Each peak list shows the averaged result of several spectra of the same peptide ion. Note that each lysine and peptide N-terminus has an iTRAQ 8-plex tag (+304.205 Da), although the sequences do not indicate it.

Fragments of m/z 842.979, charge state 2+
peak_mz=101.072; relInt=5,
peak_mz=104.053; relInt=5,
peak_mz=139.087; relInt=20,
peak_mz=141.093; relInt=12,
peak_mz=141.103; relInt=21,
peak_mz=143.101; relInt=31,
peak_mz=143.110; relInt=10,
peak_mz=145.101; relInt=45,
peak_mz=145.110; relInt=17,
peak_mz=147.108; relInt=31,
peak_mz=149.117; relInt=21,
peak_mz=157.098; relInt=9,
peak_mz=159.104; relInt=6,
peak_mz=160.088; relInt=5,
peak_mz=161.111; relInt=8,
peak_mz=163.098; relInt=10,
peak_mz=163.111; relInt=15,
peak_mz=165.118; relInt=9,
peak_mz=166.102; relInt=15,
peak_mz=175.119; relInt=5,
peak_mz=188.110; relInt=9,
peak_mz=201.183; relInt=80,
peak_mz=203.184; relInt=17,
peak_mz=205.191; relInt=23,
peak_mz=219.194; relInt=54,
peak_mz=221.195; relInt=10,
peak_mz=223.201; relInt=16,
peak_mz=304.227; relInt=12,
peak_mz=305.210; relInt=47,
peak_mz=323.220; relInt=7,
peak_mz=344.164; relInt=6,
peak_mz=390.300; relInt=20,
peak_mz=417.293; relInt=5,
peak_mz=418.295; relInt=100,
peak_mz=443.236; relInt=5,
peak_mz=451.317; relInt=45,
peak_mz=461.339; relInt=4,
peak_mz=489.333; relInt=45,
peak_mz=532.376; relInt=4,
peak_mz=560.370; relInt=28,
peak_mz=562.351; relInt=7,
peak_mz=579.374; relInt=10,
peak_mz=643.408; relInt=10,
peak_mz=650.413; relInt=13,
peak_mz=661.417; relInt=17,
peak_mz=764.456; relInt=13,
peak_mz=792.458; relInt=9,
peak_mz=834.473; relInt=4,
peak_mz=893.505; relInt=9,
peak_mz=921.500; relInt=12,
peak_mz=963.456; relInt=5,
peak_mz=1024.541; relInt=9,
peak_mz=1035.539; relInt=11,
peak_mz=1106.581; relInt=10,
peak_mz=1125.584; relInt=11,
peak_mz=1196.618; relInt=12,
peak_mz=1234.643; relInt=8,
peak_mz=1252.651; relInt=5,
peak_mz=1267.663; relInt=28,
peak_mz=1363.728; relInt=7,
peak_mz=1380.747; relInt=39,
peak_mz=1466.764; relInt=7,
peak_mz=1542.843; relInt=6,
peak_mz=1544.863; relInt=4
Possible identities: {"IAATMENAQK": 0.99}
Calculated monoisotopic mass: 1683.9439 Da
Backbone bonds with an ion: 9 of 9
Taxon: Escherichia coli
Order taken from the database: none
Peak annotations:
m/z 451.317: y1+ +K
m/z 579.374: y2+ +Q
m/z 650.413: y3+ +A
m/z 764.456: y4+ +N
m/z 893.505: y5+ +E
m/z 1024.541: y6+ +M
m/z 1125.584: y7+ +T
m/z 1196.618: y8+ +A
m/z 1267.663: y9+ +A
m/z 418.295: b1+ +I
m/z 489.333: b2+ +A
m/z 560.370: b3+ +A
m/z 661.417: b4+ +T
m/z 792.458: b5+ +M
m/z 921.500: b6+ +E
m/z 1035.539: b7+ +N
m/z 1106.581: b8+ +A
m/z 1234.643: b9+ +Q
m/z 562.351: y2-NH3+
m/z 643.408: b4-H2O+
m/z 390.300: a1+
m/z 461.339: a2+
m/z 532.376: a3+
m/z 834.473: precursor-NH3++
m/z 101.072: immonium Q
m/z 104.053: immonium M
m/z 305.210: intact tag

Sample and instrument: The sample was prepared from Escherichia coli. MS/MS fragmentation: HCD.